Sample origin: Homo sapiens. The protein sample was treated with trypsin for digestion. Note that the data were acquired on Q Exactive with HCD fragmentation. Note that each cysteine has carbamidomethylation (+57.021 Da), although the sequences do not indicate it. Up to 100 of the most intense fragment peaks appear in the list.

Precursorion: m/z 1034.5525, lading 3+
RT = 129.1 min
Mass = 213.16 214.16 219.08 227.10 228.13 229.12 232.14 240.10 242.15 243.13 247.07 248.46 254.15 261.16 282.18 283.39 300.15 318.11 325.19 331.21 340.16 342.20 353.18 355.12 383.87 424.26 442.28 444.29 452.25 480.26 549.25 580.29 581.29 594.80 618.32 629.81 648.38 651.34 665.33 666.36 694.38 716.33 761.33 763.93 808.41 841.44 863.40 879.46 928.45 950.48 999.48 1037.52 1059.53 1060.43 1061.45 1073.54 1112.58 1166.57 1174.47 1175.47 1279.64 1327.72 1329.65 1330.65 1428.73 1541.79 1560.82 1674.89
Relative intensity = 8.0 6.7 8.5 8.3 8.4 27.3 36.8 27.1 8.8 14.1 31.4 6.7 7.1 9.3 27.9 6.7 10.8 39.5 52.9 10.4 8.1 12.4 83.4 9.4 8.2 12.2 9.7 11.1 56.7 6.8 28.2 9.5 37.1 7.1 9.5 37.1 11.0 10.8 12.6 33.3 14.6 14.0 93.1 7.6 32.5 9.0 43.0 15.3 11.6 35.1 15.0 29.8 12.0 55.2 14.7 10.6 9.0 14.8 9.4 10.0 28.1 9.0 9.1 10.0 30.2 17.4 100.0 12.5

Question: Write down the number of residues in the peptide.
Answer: Number of residues: 30.

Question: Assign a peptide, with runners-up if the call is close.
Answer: AHGISSYFPVQAAVIPALLESAACGFLVGR
Posterior probability: 99%

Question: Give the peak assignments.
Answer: y2 = 232.14 | int. AAV = 242.15 | int. IPA = 282.18 | int. PVQ = 325.19 | y3 = 331.21 | y4 = 444.29 | b12 2+ = 629.81 | y6 = 648.38 | b13 2+ = 665.33 | b7 = 716.33 | y7 = 808.41 | b8 = 863.40 | y8 = 879.46 | y9 = 950.48 | y10 = 1037.52 | b10 = 1059.53 | y11 = 1166.57 | y12 = 1279.64 | b13 = 1329.65 | b13 13C = 1330.65 | b14 = 1428.73 | b15 = 1541.79 | y15 = 1560.82

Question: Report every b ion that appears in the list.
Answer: b7, b8, b10, b12, b13, b14 and b15.

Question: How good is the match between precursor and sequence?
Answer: Against the calculated m/z of 1034.5462, the error is +6.1 ppm.